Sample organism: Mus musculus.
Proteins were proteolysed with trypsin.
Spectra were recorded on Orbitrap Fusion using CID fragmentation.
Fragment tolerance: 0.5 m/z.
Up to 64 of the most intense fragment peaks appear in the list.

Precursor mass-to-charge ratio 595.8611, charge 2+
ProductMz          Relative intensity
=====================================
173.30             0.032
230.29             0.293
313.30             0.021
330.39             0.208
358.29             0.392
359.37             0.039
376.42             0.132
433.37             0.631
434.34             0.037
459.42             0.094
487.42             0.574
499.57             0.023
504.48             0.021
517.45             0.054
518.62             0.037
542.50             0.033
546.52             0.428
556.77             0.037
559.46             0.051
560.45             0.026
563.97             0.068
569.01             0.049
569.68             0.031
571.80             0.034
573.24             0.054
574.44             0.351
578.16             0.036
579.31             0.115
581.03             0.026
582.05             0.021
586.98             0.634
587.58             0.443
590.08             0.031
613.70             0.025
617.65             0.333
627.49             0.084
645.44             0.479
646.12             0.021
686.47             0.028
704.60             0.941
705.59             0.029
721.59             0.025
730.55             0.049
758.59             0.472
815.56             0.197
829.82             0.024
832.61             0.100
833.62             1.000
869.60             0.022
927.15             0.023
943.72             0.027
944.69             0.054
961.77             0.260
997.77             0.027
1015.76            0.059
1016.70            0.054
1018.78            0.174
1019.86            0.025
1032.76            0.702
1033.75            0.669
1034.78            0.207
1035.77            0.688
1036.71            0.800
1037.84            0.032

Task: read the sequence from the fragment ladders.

Precursor m/z 595.8611 at 2+ works out to 1189.708 Da neutral mass.

Reading the y ions from the C-terminus, with water plus a proton (19.018) as the start:
y1 376.42: +357.40 = K(+229.16)
y2 433.37: +56.95 = G
y3 546.52: +113.15 = L/I
y4 617.65: +71.13 = A
y5 704.60: +86.95 = S
y6 833.62: +129.02 = E
MH+ minus the last y ion: 357.09 = Q with the terminal +229.16

b-ion series, N-terminus onward, starting at 1.007 (a proton):
b1 358.29: +357.28 = Q with the terminal +229.16
b2 487.42: +129.13 = E
b3 574.44: +87.02 = S
b4 645.44: +71.00 = A
b5 758.59: +113.15 = L/I
b6 815.56: +56.97 = G
From the final b ion to the whole peptide (MH+ minus water): 357.14 = K(+229.16)

Calculated mass 1189.707 Da; matched peptide [TMT6plex]-QESALGK[TMT6plex]. The masses do not tell L from I, so that choice is not read from the ladders.

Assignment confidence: 99%
Annotation: y1 +K[TMT6plex] (376.42) | y2 +G (433.37) | y3 +L (546.52) | y4 +A (617.65) | y5 +S (704.60) | y6 +E (833.62) | b1 +[TMT6plex]-Q (358.29) | b2 +E (487.42) | b3 +S (574.44) | b4 +A (645.44) | b5 +L (758.59) | b6 +G (815.56) | y5-H2O (686.47) | b4-H2O (627.49) | a1 (330.39) | a2 (459.42) | a5 (730.55) | p-H2O++ (586.98) | y2 isotope (434.34) | y5 isotope (705.59)